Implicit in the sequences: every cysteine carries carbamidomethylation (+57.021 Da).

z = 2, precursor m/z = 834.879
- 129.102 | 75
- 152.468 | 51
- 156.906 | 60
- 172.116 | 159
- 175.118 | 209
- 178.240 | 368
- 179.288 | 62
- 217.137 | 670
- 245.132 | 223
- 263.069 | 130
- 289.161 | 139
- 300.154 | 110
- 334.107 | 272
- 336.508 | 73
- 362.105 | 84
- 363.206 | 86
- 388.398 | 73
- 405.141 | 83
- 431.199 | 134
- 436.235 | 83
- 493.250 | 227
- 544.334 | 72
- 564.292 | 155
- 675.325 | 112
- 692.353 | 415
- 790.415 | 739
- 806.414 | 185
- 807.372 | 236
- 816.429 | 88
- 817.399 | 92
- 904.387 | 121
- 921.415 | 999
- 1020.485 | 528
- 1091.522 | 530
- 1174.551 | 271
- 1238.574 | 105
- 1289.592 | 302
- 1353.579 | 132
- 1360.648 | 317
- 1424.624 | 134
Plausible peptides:
#1 MLADM(+15.99)AVNDQAGFNR, probability 0.99
Molecular formula: C68H109N21O24S2 | Bond coverage: 13 of 14 | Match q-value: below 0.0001 | Order not shown by the fragments: M1-L2
Marked peaks:
m/z 921.415: y8
m/z 217.137: a2
m/z 1091.522: y10
m/z 1020.485: y9
m/z 692.353: y6
m/z 1289.592: y12-CH4SO
m/z 334.107: int. ADM(+15.99)
m/z 807.372: y7
m/z 493.250: y4
m/z 245.132: b2
m/z 175.118: y1
m/z 564.292: y5
m/z 289.161: y2
m/z 1424.624: y13
m/z 431.199: b4
m/z 1353.579: y12
m/z 263.069: int. DM(+15.99)
m/z 904.387: y8-NH3
m/z 675.325: y6-NH3
m/z 300.154: int. LAD
m/z 1238.574: y11
m/z 405.141: int. ADM(+15.99)A
m/z 436.235: y3

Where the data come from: Species sampled: Moorella thermoacetica ATCC 39073. For digestion, trypsin was used. Instrument: Orbitrap Fusion Lumos, HCD.